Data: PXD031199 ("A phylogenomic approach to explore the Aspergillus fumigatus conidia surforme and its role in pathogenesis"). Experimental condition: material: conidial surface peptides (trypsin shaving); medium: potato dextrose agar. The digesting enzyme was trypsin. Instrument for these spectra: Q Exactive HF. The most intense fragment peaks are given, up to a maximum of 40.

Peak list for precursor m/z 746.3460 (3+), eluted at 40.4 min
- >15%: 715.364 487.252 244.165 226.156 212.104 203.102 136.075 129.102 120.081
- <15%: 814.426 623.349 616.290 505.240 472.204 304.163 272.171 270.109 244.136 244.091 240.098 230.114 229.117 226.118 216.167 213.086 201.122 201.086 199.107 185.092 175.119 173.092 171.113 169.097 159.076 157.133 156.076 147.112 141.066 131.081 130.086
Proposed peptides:
- GTAFQGTETEGGSAEVVEGADPK (0.90)
Modifications: none | Mass error: +1.3 ppm | Backbone bonds with an ion: 9 of 22 | Neutral mass: 2236.016 Da | Order not shown by the fragments: G1-T2, F4-Q5, G6-E15, G19-D21
Identified fragments:
mz,ion
147.112,y1
244.165,y2
487.252,y5
616.290,y6
715.364,y7
814.426,y8
159.076,b2
230.114,b3
505.240,b5
129.102,y1-H2O
130.086,y1-NH3
226.156,y2-H2O
141.066,b2-H2O
212.104,b3-H2O
131.081,a2
173.092,int. TA
185.092,int. DP-CO
201.086,int. AE
201.122,int. EV-CO
213.086,int. DP
229.117,int. EV
244.091,int. EGG
120.081,Imm-F